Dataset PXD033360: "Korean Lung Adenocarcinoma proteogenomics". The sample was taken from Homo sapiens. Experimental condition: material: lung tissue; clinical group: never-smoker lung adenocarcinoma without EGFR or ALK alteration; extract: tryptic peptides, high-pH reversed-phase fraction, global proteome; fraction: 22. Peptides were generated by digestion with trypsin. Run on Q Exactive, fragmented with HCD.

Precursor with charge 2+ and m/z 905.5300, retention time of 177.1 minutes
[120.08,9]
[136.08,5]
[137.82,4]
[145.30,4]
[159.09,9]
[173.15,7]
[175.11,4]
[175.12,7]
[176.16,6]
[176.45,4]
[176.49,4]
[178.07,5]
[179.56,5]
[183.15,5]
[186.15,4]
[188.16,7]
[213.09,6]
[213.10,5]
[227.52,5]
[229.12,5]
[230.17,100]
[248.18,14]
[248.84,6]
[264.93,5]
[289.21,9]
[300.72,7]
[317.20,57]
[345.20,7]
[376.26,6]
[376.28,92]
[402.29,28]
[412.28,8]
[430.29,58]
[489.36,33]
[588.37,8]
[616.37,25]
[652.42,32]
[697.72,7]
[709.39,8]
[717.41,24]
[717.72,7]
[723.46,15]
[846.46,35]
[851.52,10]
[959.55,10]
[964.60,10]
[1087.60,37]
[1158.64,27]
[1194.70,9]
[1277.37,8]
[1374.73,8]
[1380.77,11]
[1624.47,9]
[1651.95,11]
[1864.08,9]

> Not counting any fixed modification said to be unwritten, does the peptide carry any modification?
Yes. The peptide carries the following: a TMT 6/10/11-plex tag on the N-terminus and a TMT 6/10/11-plex tag on K11.

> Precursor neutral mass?
The value is 1809.045 Da, the product of (m/z − 1.00728) and 2.

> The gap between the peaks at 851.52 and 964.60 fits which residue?
Gap of 113.08 observed, consistent with residue mass 113.08 for leucine or isoleucine (L/I).

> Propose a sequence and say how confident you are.
[+229.1629]-SIWTELQAYIK[+229.1629], confident

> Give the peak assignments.
136.08: imm(Y), 159.09: imm(W), 230.17: cleaved tag, 289.21: a1, 317.20: b1, 376.28: y1, 402.29: a2, 412.28: b2-H2O, 430.29: b2, 489.36: y2, 588.37: a3, 616.37: b3, 652.42: y3, 717.41: b4, 723.46: y4, 846.46: b5, 851.52: y5, 959.55: b6, 964.60: y6, 1087.60: b7, 1158.64: b8, 1194.70: y8, 1380.77: y9

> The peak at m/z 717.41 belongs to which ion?
The signal at m/z 717.41 corresponds to b4, namely the first 4 residues (SIWT), charge 1+.